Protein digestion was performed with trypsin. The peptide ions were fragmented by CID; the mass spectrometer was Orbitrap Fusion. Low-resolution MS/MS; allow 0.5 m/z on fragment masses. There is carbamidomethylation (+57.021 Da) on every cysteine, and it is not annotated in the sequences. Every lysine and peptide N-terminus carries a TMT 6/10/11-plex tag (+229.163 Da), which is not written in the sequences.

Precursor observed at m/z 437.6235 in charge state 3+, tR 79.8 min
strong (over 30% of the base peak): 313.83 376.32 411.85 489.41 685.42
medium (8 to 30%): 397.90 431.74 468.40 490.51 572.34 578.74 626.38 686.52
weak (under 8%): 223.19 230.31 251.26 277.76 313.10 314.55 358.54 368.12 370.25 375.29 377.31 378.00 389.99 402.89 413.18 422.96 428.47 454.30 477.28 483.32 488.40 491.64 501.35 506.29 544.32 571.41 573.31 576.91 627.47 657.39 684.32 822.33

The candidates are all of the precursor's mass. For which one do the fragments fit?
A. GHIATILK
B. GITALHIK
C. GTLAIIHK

B
Match counts for b and y ions: 5 for A, 11 for B and 8 for C.

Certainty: 99%
Annotation: y3++ at 313.83; y4++ at 370.25; y1 at 376.32; y1 isotope at 377.31; b6-H2O++ at 402.89; b6++ at 411.85; precursor-H2O+++ at 431.74; b7++ at 468.40; y2 at 489.41; y2 isotope at 490.51; b3 at 501.35; b4 at 572.34; b4 isotope at 573.31; y3 at 626.38; y3 isotope at 627.47; b5 at 685.42; b5 isotope at 686.52